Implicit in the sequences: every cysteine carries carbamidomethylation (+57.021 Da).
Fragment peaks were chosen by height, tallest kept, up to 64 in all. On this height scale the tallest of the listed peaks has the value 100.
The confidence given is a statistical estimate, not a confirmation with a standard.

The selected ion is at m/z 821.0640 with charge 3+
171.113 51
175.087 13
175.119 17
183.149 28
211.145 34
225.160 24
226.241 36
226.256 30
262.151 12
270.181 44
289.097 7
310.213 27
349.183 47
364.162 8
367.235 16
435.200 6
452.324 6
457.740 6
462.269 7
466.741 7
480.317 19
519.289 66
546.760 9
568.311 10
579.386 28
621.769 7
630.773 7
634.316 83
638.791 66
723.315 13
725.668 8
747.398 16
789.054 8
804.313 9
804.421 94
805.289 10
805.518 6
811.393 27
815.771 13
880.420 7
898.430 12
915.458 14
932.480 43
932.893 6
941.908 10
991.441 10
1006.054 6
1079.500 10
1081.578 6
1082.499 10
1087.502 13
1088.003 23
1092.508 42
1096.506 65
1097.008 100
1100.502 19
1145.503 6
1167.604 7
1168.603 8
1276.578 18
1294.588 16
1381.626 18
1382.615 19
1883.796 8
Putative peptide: GLVPLVGSNNESW(ox)CQGLDGLSSR
Estimated probability: 0.90
Modified residues: oxidation on W13
Elemental formula: C103H165N31O37S
Calculated monoisotopic mass: 2460.1703 Da
Precursor error: -0.1 ppm
Intensity explained: 77%
Annotation: 175.119: y1; 262.151: y2; 349.183: y3; 462.269: y4; 519.289: y5; 634.316: y6; 747.398: y7; 804.421: y8; 932.480: y9; 466.741: y9++; 1092.508: y10; 546.760: y10++; 1294.588: y11; 1381.626: y12; 941.908: y17++; 991.441: y18++; 1096.506: y20++; 171.113: b2; 270.181: b3; 367.235: b4; 480.317: b5; 579.386: b6; 1167.604: b12; 915.458: y9-NH3; 457.740: y9-H2O++; 1276.578: y11-H2O; 638.791: y11-H2O++; 932.893: y17-H2O++; 1087.502: y20-H2O++; 1088.003: y20-NH3++; 452.324: a5; 183.149: int PL-CO; 211.145: int PL; 289.097: int CQ; 310.213: int LVP; 568.311: int PLVGSN; 1097.008: y20++ M+1; 1168.603: b12 M+1

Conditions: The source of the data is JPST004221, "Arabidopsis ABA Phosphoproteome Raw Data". Origin (species): Arabidopsis thaliana. The sample: strain: Col-0; genotype: wild type; material: shoot; treatment: abscisic acid (ABA); dose: 50 µM; time: 90 min; extract: phosphopeptide enrichment (HAMMOC). Digestion enzyme: trypsin. The mass spectrometer used was Q Exactive, with HCD as the fragmentation method.